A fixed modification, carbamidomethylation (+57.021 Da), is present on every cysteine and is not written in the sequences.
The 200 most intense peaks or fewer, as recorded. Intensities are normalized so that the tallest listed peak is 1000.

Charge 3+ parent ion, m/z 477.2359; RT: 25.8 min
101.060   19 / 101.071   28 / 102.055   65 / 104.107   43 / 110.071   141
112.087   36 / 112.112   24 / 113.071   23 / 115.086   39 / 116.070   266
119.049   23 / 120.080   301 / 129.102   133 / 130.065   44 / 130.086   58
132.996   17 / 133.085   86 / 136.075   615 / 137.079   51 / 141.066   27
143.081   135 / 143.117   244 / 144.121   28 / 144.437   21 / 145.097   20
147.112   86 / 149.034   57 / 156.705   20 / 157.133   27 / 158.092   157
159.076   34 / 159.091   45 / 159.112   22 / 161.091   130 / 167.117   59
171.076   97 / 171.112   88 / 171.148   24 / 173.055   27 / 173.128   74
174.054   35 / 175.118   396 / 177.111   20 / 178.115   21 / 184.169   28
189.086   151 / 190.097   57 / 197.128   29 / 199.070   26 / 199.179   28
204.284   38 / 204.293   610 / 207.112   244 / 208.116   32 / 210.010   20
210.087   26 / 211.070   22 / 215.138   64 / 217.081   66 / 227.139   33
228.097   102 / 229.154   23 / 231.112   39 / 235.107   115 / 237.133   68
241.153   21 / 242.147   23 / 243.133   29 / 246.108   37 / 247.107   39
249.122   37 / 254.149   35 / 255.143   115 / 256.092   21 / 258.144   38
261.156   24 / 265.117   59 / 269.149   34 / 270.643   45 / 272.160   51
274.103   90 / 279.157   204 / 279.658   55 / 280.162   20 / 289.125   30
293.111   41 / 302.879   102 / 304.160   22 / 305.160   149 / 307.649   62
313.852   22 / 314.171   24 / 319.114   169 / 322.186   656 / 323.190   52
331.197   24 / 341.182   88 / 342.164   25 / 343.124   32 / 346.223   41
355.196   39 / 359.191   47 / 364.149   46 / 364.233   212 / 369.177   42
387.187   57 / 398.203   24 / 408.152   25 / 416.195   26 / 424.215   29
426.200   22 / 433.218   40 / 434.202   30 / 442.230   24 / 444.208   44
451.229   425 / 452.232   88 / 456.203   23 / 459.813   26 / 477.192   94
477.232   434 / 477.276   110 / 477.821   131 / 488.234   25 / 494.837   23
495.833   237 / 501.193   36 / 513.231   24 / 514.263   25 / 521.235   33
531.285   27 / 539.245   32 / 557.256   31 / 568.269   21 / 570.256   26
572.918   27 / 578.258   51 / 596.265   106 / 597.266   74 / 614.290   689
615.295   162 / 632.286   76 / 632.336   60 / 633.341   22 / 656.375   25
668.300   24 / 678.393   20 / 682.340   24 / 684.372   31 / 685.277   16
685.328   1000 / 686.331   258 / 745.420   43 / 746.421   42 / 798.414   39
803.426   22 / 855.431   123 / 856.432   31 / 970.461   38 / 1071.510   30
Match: STGLTDGIAYEFR
Conf.: 0.99
Mods: none
Molecular formula: C63H96N16O22
Theoretical neutral mass: 1428.6885 Da
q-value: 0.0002
From protein: Titin (Ttn, A2ASS6)
Location: 23109-23121
Organism: Mus musculus
Measured neutral mass: 1428.686 Da
Residues whose order the peaks leave open: S1-T2
Annotation: 175.118 y1 +R, 322.186 y2 +F, 451.229 y3 +E, 614.290 y4 +Y, 307.649 y4++, 685.328 y5 +A, 798.414 y6 +I, 855.431 y7 +G, 970.461 y8 +D, 1071.510 y9 +T, 189.086 b2 +ST, 246.108 b3 +G, 359.191 b4 +L, 632.286 b7 +TDG, 158.092 y1-NH3, 305.160 y2-NH3, 433.218 y3-H2O, 434.202 y3-NH3, 668.300 y5-NH3, 171.076 b2-H2O, 228.097 b3-H2O, 341.182 b4-H2O, 442.230 b5-H2O, 557.256 b6-H2O, 161.091 a2, 331.197 a4, 477.232 parent+++, 141.066 int. TG-H2O, 143.117 int. GL-CO, 159.076 int. TG, 171.112 int. GL, 173.055 int. DG, 197.128 int. LT-H2O, 199.070 int. TD-H2O, 207.112 int. AY-CO, 215.138 int. LT, 217.081 int. TD, 235.107 int. AY, 242.147 int. GIA, 254.149 int. TGL-H2O, 256.092 int. TDG-H2O, 265.117 int. YE-CO, 272.160 int. TGL, 274.103 int. TDG, 293.111 int. YE, 364.149 int. AYE, 387.187 int. GLTD, 102.055 imm E, 112.087 imm R-NH3, 120.080 imm F, 136.075 imm Y, 137.079 imm Y isotope, 144.121 int. GL-CO isotope, 208.116 int. AY-CO isotope, 323.190 y2 isotope, 452.232 y3 isotope, 615.295 y4 isotope, 686.331 y5 isotope, 856.432 y7 isotope

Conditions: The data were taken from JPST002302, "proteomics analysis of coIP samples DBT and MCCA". Derived from Mus musculus. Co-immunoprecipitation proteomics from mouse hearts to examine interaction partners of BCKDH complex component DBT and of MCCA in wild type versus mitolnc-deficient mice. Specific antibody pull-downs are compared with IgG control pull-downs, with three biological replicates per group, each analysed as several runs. Experimental condition: genotype: wild type; treatment: anti-MCCA antibody pull-down. The digestion used trypsin. Recorded with HCD fragmentation (instrument: Q Exactive).